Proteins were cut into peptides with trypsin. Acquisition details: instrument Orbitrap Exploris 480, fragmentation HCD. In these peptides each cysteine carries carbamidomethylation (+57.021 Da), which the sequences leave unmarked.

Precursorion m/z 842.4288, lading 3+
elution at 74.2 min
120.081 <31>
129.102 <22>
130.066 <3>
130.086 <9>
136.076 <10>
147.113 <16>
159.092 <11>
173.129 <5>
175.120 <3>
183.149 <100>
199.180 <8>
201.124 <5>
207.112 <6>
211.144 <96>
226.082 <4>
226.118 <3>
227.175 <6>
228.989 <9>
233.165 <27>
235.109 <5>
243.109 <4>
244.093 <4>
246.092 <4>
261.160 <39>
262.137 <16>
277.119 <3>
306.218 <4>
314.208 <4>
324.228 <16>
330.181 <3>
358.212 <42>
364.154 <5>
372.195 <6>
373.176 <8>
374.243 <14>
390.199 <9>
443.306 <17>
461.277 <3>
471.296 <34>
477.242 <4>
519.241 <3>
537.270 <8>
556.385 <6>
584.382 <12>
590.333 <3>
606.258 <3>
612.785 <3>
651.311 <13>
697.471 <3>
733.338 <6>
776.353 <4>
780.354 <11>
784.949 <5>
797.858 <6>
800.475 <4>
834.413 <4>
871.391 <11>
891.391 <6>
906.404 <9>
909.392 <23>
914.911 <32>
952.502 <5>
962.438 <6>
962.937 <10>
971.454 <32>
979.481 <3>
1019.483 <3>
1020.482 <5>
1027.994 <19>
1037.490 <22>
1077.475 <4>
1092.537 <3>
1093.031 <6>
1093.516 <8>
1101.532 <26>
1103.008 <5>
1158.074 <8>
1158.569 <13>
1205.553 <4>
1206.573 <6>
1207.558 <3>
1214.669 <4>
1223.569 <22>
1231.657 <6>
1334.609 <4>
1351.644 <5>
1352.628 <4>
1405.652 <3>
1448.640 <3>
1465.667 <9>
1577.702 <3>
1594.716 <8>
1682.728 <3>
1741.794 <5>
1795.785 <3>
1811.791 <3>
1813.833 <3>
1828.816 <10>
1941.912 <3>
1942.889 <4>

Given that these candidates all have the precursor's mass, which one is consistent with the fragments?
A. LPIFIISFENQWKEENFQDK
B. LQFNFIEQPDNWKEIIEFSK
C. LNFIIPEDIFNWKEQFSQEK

It is A, LPIFIISFENQWKEENFQDK. Number of matched b and y ions: 28 for A, 3 for B and 3 for C.

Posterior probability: 0.99
Peak labels:
m/z 120.081: imm. F
m/z 129.102: y_1-H2O
m/z 130.086: y_1-NH3
m/z 147.113: y_1
m/z 159.092: imm. W
m/z 173.129: int. IS-CO
m/z 183.149: a_2
m/z 199.180: int. II-CO
m/z 201.124: int. IS
m/z 207.112: int. SF-CO
m/z 211.144: b_2
m/z 226.082: int. EN-H2O
m/z 227.175: int. II
m/z 233.165: int. IF-CO
m/z 235.109: int. SF
m/z 243.109: int. NQ
m/z 244.093: int. EN
m/z 261.160: int. IF
m/z 262.137: y_2
m/z 277.119: int. FE
m/z 306.218: b_3-H2O
m/z 314.208: int. IIS
m/z 324.228: b_3
m/z 358.212: int. PIF
m/z 373.176: y_3-NH3
m/z 374.243: int. IFI
m/z 390.199: y_3
m/z 461.277: int. FIIS
m/z 471.296: b_4
m/z 537.270: y_4
m/z 556.385: a_5
m/z 584.382: b_5
m/z 651.311: y_5
m/z 697.471: b_6
m/z 733.338: y_11 2+
m/z 780.354: y_6
m/z 797.858: y_12 2+
m/z 871.391: y_13 2+
m/z 891.391: y_7-H2O
m/z 906.404: y_14-NH3 2+
m/z 909.392: y_7
m/z 914.911: y_14 2+
m/z 962.438: y_15-H2O 2+
m/z 962.937: y_15-NH3 2+
m/z 971.454: y_15 2+
m/z 1019.483: y_8-H2O
m/z 1027.994: y_16 2+
m/z 1037.490: y_8
m/z 1092.537: y_17-H2O 2+
m/z 1093.031: y_17-H2O 2+ isotope
m/z 1101.532: y_17 2+
m/z 1158.074: y_18 2+
m/z 1158.569: y_18 2+ isotope
m/z 1205.553: y_9-H2O
m/z 1223.569: y_9
m/z 1334.609: y_10-NH3
m/z 1351.644: y_10
m/z 1448.640: y_11-NH3
m/z 1465.667: y_11
m/z 1577.702: y_12-NH3
m/z 1594.716: y_12
m/z 1741.794: y_13
m/z 1811.791: y_14-NH3
m/z 1828.816: y_14
m/z 1941.912: y_15